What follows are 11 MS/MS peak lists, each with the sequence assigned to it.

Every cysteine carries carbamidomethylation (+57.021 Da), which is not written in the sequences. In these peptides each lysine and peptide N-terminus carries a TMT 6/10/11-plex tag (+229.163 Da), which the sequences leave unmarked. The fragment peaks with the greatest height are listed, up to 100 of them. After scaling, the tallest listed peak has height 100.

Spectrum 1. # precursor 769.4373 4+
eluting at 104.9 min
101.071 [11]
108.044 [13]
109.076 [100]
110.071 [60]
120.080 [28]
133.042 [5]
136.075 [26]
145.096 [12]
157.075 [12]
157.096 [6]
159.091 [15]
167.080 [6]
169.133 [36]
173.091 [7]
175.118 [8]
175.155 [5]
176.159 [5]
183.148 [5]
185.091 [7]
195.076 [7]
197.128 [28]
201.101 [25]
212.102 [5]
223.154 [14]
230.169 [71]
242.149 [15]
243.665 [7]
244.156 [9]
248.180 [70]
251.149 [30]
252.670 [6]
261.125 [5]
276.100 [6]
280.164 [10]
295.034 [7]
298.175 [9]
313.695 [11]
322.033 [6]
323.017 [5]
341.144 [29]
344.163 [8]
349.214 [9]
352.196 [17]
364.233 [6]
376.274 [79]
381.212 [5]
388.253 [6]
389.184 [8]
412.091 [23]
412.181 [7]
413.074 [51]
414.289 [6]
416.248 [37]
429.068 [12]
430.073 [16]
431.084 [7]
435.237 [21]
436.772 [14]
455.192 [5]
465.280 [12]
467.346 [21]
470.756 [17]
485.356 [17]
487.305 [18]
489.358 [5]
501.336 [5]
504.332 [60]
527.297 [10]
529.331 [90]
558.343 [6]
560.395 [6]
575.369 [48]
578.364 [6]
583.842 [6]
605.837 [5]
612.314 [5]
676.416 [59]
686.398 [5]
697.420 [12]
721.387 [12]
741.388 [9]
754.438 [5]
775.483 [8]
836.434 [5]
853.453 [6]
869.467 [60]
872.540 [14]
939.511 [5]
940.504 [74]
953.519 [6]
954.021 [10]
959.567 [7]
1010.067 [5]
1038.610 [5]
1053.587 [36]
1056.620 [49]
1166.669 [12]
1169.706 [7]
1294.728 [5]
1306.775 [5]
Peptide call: WLPAGDALLQM(ox)ITIHLPSPVTAQK (secure)
Mods: oxidation on M11
Precursor error: -6.6 ppm
Matched intensity: 64%
Observed mass: 3073.720 Da
Order taken from the database: P3-A4, M11-H15
Labelled peaks:
- immonium Q, 101.071
- immonium H, 110.071
- int TA-CO, 145.096
- int PS-CO, 157.096
- immonium W, 159.091
- int PS-H2O, 167.080
- int PV-CO, 169.133
- int TA, 173.091
- int PS, 185.091
- int PV, 197.128
- int IH-CO, 223.154
- intact tag, 230.169
- int LQ, 242.149
- y2-NH3^2, 244.156
- int IH, 251.149
- y2^2, 252.670
- int M(ox)I, 261.125
- int QM(ox), 276.100
- int LPS-H2O, 280.164
- int LPS, 298.175
- int PAGD, 341.144
- int TIH, 352.196
- int IHL, 364.233
- y1, 376.274
- int PSPV, 381.212
- int LQM(ox), 389.184
- int PAGDA, 412.181
- b1, 416.248
- y6^2, 436.772
- int ITIH, 465.280
- y2-NH3, 487.305
- a2, 501.336
- y2, 504.332
- b2, 529.331
- y3-NH3, 558.343
- y3, 575.369
- y4, 676.416
- b4, 697.420
- b5, 754.438
- y5, 775.483
- b6, 869.467
- y6, 872.540
- b7, 940.504
- b15^2, 953.519
- b15^2 iso1, 954.021
- y7, 959.567
- b16^2, 1010.067
- y8-H2O, 1038.610
- b8, 1053.587
- y8, 1056.620
- b9, 1166.669
- y9, 1169.706
- b10, 1294.728

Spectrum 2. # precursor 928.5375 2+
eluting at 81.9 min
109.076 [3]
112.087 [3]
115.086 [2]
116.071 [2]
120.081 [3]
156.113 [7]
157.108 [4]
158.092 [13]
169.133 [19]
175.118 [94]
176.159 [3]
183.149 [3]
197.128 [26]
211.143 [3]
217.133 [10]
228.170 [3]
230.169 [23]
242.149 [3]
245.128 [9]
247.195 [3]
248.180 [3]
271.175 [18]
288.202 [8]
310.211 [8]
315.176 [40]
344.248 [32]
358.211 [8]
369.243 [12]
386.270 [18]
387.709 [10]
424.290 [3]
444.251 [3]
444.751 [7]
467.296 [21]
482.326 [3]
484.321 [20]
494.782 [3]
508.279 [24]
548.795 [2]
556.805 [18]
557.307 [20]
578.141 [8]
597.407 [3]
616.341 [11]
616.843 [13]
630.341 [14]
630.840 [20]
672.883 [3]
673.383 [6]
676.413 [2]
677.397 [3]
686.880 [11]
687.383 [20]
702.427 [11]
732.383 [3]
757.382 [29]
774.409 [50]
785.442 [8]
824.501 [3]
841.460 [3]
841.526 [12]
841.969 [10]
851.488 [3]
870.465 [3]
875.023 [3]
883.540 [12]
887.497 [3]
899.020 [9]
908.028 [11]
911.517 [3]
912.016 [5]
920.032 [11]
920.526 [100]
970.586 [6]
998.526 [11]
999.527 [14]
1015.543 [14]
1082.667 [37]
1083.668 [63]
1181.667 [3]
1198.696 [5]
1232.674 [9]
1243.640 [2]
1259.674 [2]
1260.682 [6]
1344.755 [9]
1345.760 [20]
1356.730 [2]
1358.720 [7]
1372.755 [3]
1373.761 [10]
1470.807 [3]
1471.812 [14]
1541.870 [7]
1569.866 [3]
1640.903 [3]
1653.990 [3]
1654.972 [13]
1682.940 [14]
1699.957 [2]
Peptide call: RLCDIQPFLPVLR (secure)
Mods: only the fixed ones
Precursor error: -5.4 ppm
Matched intensity: 46%
Observed mass: 1855.060 Da
Order taken from the database: L2-D4, P10-V11
Labelled peaks:
- immonium R-NH3, 112.087
- immonium F, 120.081
- y1-H2O, 157.108
- y1-NH3, 158.092
- y1, 175.118
- intact tag, 230.169
- y2-NH3, 271.175
- y2, 288.202
- int LPV, 310.211
- int PFL, 358.211
- b1, 386.270
- y4-NH3, 467.296
- b2-NH3, 482.326
- y4, 484.321
- b6^2, 508.279
- b7^2, 556.805
- b7^2 iso1, 557.307
- y5, 597.407
- b8^2, 630.341
- b8^2 iso1, 630.840
- b9^2, 686.880
- b4-NH3, 757.382
- b4, 774.409
- y7-NH3, 824.501
- y7, 841.526
- b5-NH3, 870.465
- b5, 887.497
- parent-NH3^2, 920.032
- b6-NH3, 998.526
- b6-NH3 iso1, 999.527
- b6, 1015.543
- y9, 1082.667
- b8, 1259.674
- a9, 1344.755
- b9, 1372.755
- y12, 1470.807

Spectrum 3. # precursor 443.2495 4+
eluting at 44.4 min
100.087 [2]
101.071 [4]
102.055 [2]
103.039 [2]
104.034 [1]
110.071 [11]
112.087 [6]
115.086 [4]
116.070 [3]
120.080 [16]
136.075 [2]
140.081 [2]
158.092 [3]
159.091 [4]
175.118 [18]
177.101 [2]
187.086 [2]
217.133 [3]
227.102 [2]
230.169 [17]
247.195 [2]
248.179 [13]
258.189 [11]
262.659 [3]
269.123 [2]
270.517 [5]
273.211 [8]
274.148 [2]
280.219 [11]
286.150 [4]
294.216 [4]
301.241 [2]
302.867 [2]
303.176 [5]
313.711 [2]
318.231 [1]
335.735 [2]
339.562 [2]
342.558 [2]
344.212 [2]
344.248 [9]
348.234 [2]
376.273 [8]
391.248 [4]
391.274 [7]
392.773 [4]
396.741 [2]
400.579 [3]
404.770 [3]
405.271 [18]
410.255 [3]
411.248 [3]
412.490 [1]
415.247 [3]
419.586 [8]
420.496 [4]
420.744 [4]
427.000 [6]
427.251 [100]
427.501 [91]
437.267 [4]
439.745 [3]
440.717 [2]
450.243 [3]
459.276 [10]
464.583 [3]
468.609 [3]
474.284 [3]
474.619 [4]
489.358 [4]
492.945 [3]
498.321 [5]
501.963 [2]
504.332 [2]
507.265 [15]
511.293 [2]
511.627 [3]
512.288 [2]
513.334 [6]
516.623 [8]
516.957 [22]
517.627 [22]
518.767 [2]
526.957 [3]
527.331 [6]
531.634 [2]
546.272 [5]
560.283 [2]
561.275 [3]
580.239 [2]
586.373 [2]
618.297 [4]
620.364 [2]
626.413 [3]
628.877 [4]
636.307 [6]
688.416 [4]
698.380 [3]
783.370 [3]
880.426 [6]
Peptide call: KM(ox)RPFEGFQR (probable)
Mods: oxidation on M2
Precursor error: -7.0 ppm
Matched intensity: 47%
Observed mass: 1768.969 Da
Order taken from the database: none
Labelled peaks:
- immonium Q, 101.071
- immonium E, 102.055
- immonium R-NH3, 112.087
- immonium F, 120.080
- y1-NH3, 158.092
- y1, 175.118
- intact tag, 230.169
- y2-NH3, 286.150
- b1^2, 294.216
- y2, 303.176
- parent-CH4SO^4, 427.251
- parent-CH4SO^4 iso1, 427.501
- b3-NH3^2, 437.267
- y7^2, 440.717
- y3, 450.243
- y4, 507.265
- y8^2, 518.767
- y5-H2O, 618.297
- y5, 636.307
- y6, 783.370
- y7, 880.426

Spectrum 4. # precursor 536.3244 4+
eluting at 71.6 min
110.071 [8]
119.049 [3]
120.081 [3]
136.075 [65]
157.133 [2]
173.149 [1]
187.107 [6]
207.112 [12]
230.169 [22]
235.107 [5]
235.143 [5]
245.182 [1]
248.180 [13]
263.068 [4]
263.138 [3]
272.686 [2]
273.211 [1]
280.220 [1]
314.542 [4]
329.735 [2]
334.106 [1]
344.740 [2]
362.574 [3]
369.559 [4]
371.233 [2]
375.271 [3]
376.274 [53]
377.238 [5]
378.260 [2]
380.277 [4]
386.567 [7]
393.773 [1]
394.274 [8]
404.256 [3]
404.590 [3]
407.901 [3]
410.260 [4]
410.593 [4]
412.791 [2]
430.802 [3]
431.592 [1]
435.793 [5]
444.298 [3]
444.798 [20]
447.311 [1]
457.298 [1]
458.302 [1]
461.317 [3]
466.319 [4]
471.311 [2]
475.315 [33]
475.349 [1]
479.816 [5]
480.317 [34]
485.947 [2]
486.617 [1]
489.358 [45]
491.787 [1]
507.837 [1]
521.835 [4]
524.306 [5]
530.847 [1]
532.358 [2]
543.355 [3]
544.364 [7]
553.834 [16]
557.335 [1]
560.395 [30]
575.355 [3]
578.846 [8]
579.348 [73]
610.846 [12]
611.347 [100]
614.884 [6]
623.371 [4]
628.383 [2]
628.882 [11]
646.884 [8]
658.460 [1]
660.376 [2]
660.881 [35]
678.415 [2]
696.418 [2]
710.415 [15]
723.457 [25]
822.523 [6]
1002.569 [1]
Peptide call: KTVTAM(ox)DVVYALK (secure)
Mods: oxidation on M6
Precursor error: -2.5 ppm
Matched intensity: 62%
Observed mass: 2141.268 Da
Order taken from the database: K1-T2
Labelled peaks:
- immonium Y, 136.075
- int YA-CO, 207.112
- intact tag, 230.169
- int YA, 235.107
- int VY-CO, 235.143
- y2^2, 245.182
- int M(ox)D, 263.068
- int VY, 263.138
- int AM(ox)D, 334.106
- b2^2, 344.740
- y1, 376.274
- b3^2, 394.274
- b4-H2O^2, 435.793
- b4^2, 444.798
- b5-H2O^2, 471.311
- b5^2, 480.317
- y2, 489.358
- b6^2, 553.834
- y3, 560.395
- b7^2, 611.347
- b8^2, 660.881
- b9^2, 710.415
- y4, 723.457
- y5, 822.523

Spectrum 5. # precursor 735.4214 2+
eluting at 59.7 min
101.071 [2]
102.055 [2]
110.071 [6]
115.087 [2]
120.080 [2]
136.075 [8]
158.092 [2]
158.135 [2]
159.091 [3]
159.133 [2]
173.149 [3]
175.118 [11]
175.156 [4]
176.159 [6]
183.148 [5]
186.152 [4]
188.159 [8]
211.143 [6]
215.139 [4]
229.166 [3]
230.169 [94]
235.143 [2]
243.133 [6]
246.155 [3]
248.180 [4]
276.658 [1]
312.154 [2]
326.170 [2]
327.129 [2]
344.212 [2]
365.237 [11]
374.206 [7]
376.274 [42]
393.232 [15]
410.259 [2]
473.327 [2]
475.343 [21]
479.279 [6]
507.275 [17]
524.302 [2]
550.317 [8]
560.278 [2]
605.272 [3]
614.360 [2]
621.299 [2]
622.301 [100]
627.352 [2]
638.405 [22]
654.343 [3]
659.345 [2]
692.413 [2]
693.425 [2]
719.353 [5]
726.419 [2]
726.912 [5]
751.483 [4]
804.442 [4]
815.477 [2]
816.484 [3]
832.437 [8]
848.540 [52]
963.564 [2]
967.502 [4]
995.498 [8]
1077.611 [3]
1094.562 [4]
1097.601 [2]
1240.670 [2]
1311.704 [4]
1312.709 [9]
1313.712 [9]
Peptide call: YNDPIYVK (secure)
Mods: only the fixed ones
Precursor error: -3.3 ppm
Matched intensity: 76%
Observed mass: 1468.828 Da
Order taken from the database: none
Labelled peaks:
- immonium Y, 136.075
- int PI-CO, 183.148
- int PI, 211.143
- intact tag, 230.169
- int DPI, 326.170
- int NDP, 327.129
- a1, 365.237
- int PIY, 374.206
- y1, 376.274
- b1, 393.232
- y2, 475.343
- a2, 479.279
- b2, 507.275
- b3-NH3, 605.272
- b3, 622.301
- y3, 638.405
- b4, 719.353
- parent-H2O^2, 726.419
- parent-NH3^2, 726.912
- y4, 751.483
- a5, 804.442
- b5, 832.437
- y5, 848.540
- y6, 963.564
- a6, 967.502
- b6, 995.498
- y7, 1077.611
- b7, 1094.562

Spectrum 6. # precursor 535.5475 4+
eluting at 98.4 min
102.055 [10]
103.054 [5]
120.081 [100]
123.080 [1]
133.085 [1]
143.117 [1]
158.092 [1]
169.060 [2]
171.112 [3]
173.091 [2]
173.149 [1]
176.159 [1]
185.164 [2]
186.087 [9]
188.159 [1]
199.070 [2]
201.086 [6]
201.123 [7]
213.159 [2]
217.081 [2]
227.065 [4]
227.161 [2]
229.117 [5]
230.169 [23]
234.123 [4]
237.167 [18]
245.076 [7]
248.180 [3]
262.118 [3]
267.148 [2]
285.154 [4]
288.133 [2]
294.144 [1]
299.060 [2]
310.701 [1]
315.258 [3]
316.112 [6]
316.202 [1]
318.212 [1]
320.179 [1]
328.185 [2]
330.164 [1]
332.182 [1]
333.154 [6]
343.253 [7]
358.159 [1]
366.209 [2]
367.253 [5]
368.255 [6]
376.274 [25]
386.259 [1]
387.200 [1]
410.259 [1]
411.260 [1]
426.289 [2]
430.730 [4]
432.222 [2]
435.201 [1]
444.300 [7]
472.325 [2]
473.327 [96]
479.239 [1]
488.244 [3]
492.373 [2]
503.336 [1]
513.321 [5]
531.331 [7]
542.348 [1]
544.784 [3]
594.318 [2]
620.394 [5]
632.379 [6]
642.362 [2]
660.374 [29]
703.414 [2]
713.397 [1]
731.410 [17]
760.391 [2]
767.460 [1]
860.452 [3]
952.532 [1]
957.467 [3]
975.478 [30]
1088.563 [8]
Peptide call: ITSEAEDLVANFFPK (secure)
Mods: only the fixed ones
Precursor error: -2.6 ppm
Matched intensity: 88%
Observed mass: 2138.161 Da
Order taken from the database: A10-N11
Labelled peaks:
- immonium E, 102.055
- immonium F, 120.081
- int VA-CO, 143.117
- int AN-CO, 158.092
- int VA, 171.112
- int EA-CO, 173.091
- int LV-CO, 185.164
- int AN, 186.087
- int SE-H2O, 199.070
- int EA, 201.086
- int DL-CO, 201.123
- int LV, 213.159
- int SE, 217.081
- int ED-H2O, 227.065
- int DL, 229.117
- intact tag, 230.169
- int NF-CO, 234.123
- y2^2, 237.167
- int ED, 245.076
- int NF, 262.118
- int VAN, 285.154
- y3^2, 310.701
- a1, 315.258
- int AED, 316.112
- int DLV, 328.185
- int ANF, 333.154
- b1, 343.253
- int EDL, 358.159
- y1, 376.274
- b2-H2O, 426.289
- int VANF, 432.222
- b2, 444.300
- y2, 473.327
- a3, 503.336
- b3-H2O, 513.321
- b3, 531.331
- y3, 620.394
- a4, 632.379
- b4-H2O, 642.362
- b4, 660.374
- a5, 703.414
- b5-H2O, 713.397
- b5, 731.410
- y4, 767.460
- b6, 860.452
- y6, 952.532
- b7-H2O, 957.467
- b7, 975.478
- b8, 1088.563

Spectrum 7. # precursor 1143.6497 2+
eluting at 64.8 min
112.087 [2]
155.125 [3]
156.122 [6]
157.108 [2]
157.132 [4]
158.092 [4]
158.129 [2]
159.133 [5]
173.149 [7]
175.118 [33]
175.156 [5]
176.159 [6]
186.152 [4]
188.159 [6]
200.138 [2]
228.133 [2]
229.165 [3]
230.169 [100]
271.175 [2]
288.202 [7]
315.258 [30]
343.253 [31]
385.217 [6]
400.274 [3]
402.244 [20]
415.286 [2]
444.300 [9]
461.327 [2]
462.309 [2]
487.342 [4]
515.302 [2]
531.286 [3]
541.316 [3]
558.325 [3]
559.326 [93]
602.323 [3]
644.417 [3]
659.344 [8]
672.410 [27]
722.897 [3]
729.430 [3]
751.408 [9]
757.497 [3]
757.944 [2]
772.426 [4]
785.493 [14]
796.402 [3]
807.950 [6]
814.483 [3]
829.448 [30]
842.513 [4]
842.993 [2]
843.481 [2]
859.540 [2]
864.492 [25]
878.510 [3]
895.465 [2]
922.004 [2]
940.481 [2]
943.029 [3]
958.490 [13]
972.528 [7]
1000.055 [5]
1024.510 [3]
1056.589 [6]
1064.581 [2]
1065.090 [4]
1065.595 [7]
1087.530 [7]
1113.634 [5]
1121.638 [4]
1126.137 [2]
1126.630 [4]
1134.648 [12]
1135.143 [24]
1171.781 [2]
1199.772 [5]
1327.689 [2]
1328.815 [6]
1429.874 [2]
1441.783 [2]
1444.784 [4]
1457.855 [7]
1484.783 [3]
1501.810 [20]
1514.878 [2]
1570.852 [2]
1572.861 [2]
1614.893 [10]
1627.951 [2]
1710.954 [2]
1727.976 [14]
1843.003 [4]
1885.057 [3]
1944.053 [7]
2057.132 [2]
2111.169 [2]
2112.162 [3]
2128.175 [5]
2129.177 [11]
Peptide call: ITDIIGKEEGLGAENLR (secure)
Mods: only the fixed ones
Precursor error: -6.5 ppm
Matched intensity: 83%
Observed mass: 2285.285 Da
Order taken from the database: none
Labelled peaks:
- immonium R-NH3, 112.087
- y1-H2O, 157.108
- y1-NH3, 158.092
- y1, 175.118
- int NL-CO, 200.138
- int NL, 228.133
- intact tag, 230.169
- y2-NH3, 271.175
- y2, 288.202
- a1, 315.258
- b1, 343.253
- y3-NH3, 385.217
- y3, 402.244
- int GK, 415.286
- b2, 444.300
- y4, 531.286
- b3-H2O, 541.316
- b3, 559.326
- y5, 602.323
- a4, 644.417
- y6, 659.344
- b4, 672.410
- y11^2, 722.897
- b9^2, 729.430
- y12^2, 751.408
- a5, 757.497
- b10^2, 757.944
- y7, 772.426
- b5, 785.493
- y13^2, 807.950
- b11^2, 814.483
- y8, 829.448
- b6, 842.513
- b12^2, 842.993
- y14^2, 864.492
- b13^2, 878.510
- y15^2, 922.004
- y9-H2O, 940.481
- b14^2, 943.029
- y9, 958.490
- y16^2, 972.528
- b15^2, 1000.055
- b16^2, 1056.589
- y10, 1087.530
- parent-H2O^2, 1134.648
- parent-NH3^2, 1135.143
- a7, 1171.781
- b7, 1199.772
- b8, 1328.815
- y11, 1444.784
- b9, 1457.855
- y12-NH3, 1484.783
- y12, 1501.810
- b10, 1514.878
- y13, 1614.893
- b11, 1627.951
- y14-NH3, 1710.954
- y14, 1727.976
- y15, 1843.003
- b14, 1885.057
- y16, 1944.053

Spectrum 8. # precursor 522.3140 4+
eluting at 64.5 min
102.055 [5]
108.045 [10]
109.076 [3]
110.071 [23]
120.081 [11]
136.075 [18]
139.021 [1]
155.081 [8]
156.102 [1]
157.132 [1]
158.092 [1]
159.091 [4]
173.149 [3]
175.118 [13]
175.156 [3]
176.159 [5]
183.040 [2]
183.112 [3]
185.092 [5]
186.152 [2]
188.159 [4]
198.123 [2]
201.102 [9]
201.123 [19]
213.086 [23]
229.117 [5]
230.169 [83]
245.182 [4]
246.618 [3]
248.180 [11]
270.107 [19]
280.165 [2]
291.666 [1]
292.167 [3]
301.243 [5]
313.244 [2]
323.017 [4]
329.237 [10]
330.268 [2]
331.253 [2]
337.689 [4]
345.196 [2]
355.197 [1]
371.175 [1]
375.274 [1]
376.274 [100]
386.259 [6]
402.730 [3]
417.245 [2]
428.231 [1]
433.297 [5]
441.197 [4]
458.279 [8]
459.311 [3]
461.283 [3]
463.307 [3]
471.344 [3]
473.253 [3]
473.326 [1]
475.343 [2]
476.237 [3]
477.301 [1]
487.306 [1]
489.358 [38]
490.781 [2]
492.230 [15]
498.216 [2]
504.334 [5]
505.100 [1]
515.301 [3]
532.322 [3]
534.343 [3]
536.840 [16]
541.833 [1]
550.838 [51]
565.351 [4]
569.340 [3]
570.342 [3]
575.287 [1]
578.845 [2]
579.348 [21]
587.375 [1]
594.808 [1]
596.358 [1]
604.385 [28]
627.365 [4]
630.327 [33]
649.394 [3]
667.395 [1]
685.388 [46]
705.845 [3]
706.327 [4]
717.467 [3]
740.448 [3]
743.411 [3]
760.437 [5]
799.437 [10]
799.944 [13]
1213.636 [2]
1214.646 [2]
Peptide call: VEGDLKGPDIDIK (secure)
Mods: only the fixed ones
Precursor error: -1.0 ppm
Matched intensity: 67%
Observed mass: 2085.227 Da
Order taken from the database: P8-D9
Labelled peaks:
- immonium E, 102.055
- int GP, 155.081
- int PD-CO, 185.092
- int DL-CO, 201.123
- int PD, 213.086
- int DL, 229.117
- intact tag, 230.169
- y2^2, 245.182
- int GPD, 270.107
- a1, 301.243
- b1, 329.237
- y1, 376.274
- int PDID, 441.197
- b2, 458.279
- y2-H2O, 471.344
- a3, 487.306
- y2, 489.358
- b3, 515.301
- b6-H2O^2, 541.833
- b6^2, 550.838
- b7-H2O^2, 570.342
- b7^2, 579.348
- y3, 604.385
- int KGPD, 627.365
- b4, 630.327
- b9^2, 685.388
- y4, 717.467
- b5, 743.411
- b11^2, 799.437
- b11^2 iso1, 799.944

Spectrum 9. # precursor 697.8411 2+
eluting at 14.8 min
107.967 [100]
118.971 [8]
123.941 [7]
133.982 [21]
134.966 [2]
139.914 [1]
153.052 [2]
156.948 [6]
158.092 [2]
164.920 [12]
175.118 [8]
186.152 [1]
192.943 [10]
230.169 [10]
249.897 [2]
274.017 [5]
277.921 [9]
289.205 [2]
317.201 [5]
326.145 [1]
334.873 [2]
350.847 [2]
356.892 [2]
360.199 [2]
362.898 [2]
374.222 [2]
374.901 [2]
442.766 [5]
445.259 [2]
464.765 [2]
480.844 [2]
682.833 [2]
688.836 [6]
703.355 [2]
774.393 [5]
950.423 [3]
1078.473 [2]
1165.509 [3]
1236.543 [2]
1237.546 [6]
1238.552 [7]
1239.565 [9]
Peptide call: SGAGGSGASSSGQR (probable)
Mods: only the fixed ones
Precursor error: -5.2 ppm
Matched intensity: 17%
Observed mass: 1393.668 Da
Order taken from the database: G4-G7, G12-Q13
Labelled peaks:
- y1-NH3, 158.092
- y1, 175.118
- intact tag, 230.169
- a1, 289.205
- b1, 317.201
- y3, 360.199
- b2, 374.222
- b3, 445.259
- parent-H2O^2, 688.836
- b7, 703.355
- b8, 774.393
- y11, 950.423

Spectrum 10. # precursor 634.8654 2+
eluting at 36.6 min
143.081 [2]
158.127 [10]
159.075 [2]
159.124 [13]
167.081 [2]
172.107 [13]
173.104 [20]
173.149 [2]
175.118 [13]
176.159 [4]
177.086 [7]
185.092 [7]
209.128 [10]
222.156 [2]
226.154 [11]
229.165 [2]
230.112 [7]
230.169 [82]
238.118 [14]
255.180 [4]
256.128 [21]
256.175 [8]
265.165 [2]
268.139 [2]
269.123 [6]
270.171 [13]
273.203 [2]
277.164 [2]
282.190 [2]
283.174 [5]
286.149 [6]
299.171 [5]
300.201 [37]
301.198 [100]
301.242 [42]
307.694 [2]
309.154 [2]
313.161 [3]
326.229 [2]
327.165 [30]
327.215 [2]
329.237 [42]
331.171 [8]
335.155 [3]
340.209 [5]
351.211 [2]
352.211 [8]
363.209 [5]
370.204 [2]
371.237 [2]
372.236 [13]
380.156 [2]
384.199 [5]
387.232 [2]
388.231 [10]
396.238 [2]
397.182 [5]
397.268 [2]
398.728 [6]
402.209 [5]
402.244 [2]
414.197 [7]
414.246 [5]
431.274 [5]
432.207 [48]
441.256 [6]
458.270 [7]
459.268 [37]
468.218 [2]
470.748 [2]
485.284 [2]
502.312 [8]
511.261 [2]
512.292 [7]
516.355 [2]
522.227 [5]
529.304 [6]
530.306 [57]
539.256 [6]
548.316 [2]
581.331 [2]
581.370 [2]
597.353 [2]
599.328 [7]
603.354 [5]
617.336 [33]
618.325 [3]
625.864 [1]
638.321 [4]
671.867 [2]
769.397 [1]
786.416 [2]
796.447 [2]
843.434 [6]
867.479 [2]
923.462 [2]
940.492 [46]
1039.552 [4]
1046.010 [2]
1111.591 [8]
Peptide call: VPGNQAAVQR (probable)
Mods: only the fixed ones
Precursor error: -2.9 ppm
Matched intensity: 25%
Observed mass: 1267.716 Da
Order taken from the database: Q5-A6, V8-Q9
Labelled peaks:
- y1, 175.118
- intact tag, 230.169
- y2-NH3, 286.149
- a1, 301.242
- b1, 329.237
- y3, 402.244
- y9^2, 470.748
- b4, 597.353
- parent-H2O^2, 625.864
- y7-NH3, 769.397
- y7, 786.416
- b6, 796.447
- y8, 843.434
- b7, 867.479
- y9-NH3, 923.462
- y9, 940.492

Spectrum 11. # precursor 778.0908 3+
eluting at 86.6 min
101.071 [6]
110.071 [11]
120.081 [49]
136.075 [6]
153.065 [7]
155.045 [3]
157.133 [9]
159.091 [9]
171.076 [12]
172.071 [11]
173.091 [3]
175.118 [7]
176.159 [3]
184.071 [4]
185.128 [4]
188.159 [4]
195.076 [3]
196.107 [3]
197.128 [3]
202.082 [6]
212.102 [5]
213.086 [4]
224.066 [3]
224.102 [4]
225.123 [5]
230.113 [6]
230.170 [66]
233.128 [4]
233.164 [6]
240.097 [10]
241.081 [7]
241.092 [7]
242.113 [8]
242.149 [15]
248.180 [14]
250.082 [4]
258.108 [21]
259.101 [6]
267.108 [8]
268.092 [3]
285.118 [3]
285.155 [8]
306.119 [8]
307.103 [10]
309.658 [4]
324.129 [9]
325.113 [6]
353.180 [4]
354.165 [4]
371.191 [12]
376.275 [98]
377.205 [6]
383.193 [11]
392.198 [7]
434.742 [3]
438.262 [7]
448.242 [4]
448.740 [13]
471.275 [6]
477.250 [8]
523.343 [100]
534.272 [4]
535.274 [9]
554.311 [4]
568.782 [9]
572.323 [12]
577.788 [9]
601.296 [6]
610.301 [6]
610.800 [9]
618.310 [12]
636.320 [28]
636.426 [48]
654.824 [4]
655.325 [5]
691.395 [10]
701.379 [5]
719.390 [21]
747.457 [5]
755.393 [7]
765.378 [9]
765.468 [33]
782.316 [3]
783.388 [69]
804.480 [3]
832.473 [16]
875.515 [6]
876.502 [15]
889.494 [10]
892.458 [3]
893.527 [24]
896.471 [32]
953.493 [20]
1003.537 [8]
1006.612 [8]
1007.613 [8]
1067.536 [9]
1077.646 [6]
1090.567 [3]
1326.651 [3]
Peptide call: M(ox)ASTFIGNSTAIQELFK (probable); or MSSTFIGNSTAIQELFK (outside chance)
More than one peptide fits the precursor and some of the fragments.
Mods: oxidation on M1
Precursor error: -1.9 ppm
Matched intensity: 74%
Observed mass: 2331.251 Da
Order taken from the database: S9-T10
Labelled peaks, assuming the first:
- immonium Q, 101.071
- immonium F, 120.081
- int AI-CO, 157.133
- int GN, 172.071
- int TA, 173.091
- int NS-H2O, 184.071
- int AI, 185.128
- int NS, 202.082
- int QE-CO, 230.113
- intact tag, 230.170
- int QE-H2O, 240.097
- int GNS-H2O, 241.092
- int IQ, 242.149
- int QE, 258.108
- int GNS, 259.101
- int IGN, 285.155
- int IQE-H2O, 353.180
- int IQE, 371.191
- y1, 376.275
- b1, 377.205
- y5-H2O^2, 438.262
- b2, 448.242
- b3-CH4SO, 471.275
- y2, 523.343
- b3, 535.274
- b4-CH4SO, 572.323
- b4-H2O, 618.310
- b4, 636.320
- y3, 636.426
- b5-CH4SO, 719.390
- y4-H2O, 747.457
- a5, 755.393
- b5-H2O, 765.378
- y4, 765.468
- b5, 783.388
- b6-CH4SO, 832.473
- y5-H2O, 875.515
- y5-NH3, 876.502
- b7-CH4SO, 889.494
- y5, 893.527
- b6, 896.471
- b7, 953.493
- b8-CH4SO, 1003.537
- y6, 1006.612
- y6 iso1, 1007.613
- b8, 1067.536
- y7, 1077.646
- b9-CH4SO, 1090.567
- b11, 1326.651

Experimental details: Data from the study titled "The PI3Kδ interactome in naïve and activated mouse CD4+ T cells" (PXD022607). The sample derives from Mus musculus. Experimental condition: material: CD4+ T cell blasts; extract: streptavidin affinity purification; mixed: p110δ-AviTag vs control pull-down, unstimulated vs TCR-stimulated. Protease used: trypsin. Tandem mass spectra were obtained on Q Exactive Plus by means of HCD fragmentation.